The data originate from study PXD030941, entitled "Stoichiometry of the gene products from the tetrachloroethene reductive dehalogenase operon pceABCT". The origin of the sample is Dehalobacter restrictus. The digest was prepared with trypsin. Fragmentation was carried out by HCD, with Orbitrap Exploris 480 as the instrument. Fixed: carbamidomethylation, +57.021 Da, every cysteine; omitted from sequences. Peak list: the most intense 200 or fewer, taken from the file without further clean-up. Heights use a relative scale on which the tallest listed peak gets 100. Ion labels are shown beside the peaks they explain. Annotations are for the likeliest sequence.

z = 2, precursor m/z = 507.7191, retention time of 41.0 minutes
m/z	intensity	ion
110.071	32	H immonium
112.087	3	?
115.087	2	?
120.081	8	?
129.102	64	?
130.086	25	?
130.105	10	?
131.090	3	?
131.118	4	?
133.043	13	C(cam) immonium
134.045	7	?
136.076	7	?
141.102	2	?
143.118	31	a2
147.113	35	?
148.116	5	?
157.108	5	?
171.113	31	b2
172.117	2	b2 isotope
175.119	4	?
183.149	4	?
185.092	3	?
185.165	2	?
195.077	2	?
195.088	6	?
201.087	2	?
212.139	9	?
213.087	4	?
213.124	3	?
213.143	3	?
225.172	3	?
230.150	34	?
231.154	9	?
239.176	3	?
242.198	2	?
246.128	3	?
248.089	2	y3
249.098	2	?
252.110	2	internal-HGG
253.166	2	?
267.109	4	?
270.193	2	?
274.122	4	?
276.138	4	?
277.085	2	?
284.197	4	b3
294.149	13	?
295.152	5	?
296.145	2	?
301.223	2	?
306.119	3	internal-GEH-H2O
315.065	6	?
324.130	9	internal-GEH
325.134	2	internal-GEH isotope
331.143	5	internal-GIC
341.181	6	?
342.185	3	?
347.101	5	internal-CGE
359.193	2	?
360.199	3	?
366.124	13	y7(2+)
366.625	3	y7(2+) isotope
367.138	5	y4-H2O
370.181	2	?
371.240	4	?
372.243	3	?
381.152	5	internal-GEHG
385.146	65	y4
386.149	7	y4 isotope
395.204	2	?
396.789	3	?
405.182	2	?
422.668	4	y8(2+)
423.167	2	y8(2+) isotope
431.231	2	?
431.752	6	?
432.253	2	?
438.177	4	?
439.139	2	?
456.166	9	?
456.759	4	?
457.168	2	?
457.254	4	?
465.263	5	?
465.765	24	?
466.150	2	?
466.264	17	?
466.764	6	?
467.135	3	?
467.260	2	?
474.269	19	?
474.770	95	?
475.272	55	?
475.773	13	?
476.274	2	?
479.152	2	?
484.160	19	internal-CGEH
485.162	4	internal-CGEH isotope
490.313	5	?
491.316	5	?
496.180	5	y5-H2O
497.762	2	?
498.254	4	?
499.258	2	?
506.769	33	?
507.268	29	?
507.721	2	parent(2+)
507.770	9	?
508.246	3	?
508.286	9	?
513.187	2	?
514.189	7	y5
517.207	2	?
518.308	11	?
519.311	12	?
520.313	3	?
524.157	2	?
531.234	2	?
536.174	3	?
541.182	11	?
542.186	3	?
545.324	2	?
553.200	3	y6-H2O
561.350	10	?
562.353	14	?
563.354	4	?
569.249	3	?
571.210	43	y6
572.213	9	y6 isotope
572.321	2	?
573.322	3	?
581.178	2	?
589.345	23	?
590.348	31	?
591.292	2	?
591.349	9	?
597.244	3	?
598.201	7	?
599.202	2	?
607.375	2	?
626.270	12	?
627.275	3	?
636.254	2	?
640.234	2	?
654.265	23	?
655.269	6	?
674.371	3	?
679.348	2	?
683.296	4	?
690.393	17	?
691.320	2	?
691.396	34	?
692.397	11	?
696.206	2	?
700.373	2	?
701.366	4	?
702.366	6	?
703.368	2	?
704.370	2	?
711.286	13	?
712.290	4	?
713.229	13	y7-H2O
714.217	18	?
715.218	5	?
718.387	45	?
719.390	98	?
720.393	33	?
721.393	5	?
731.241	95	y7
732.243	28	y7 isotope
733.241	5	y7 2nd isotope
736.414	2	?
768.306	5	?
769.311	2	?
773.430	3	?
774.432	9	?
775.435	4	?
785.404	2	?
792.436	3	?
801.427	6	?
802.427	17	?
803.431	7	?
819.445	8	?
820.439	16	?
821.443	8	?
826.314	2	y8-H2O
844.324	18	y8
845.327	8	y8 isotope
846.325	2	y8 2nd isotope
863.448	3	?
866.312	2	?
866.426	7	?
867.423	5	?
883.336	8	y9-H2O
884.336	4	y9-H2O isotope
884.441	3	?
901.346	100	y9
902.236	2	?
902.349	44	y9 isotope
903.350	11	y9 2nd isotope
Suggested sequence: IGICGEHGGD
Probability: 99%
Mods: only the fixed ones
Molecular formula: C40H63N13O16S
Monoisotopic mass: 1013.4236 Da
Intensity explained: 33%
Bond coverage: 7 of 9
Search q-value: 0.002
Organism: Dehalobacter restrictus
Measured neutral mass: 1013.424 Da
Residues the ladder does not order: G8-D10